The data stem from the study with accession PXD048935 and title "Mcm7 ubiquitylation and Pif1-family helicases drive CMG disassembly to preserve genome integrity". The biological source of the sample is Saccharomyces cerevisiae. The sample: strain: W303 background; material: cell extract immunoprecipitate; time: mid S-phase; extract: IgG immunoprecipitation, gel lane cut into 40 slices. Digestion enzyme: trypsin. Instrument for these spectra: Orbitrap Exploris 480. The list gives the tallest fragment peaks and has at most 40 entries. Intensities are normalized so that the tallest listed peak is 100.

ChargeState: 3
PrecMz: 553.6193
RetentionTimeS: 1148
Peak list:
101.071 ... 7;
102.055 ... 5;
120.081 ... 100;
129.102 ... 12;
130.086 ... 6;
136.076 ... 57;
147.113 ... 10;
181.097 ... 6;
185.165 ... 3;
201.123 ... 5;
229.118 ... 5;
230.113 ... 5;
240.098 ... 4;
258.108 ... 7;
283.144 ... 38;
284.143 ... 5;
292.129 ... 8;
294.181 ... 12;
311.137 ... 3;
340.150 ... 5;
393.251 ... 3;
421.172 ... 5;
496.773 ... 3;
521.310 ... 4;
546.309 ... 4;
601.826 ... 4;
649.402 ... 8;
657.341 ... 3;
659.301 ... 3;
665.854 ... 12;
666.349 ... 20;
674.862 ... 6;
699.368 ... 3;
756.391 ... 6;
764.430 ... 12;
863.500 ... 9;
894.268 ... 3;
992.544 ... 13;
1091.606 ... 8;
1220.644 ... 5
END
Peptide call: FYQEVEVDKQVFK - 0.99
Calculated monoisotopic mass: 1657.8352 Da | Mass error: +0.5 ppm | Intensity explained: 93% | Cleavages seen: 12 of 12 | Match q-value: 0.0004 | Stretches of unproven order: none
Annotated peaks:
m/z 147.11: y1
m/z 294.18: y2
m/z 393.25: y3
m/z 521.31: y4
m/z 649.40: y5
m/z 764.43: y6
m/z 863.50: y7
m/z 992.54: y8
m/z 496.77: y8++
m/z 1091.61: y9
m/z 546.31: y9++
m/z 1220.64: y10
m/z 674.86: y11++
m/z 756.39: y12++
m/z 311.14: b2
m/z 129.10: y1-H2O
m/z 130.09: y1-NH3
m/z 601.83: y10-H2O++
m/z 665.85: y11-H2O++
m/z 666.35: y11-NH3++
m/z 283.14: a2
m/z 201.12: internal EV-CO
m/z 229.12: internal EV
m/z 230.11: internal QE-CO
m/z 240.10: internal QE-H2O
m/z 258.11: internal QE
m/z 292.13: internal YQ
m/z 421.17: internal YQE
m/z 101.07: immonium Q
m/z 102.06: immonium E
m/z 120.08: immonium F
m/z 136.08: immonium Y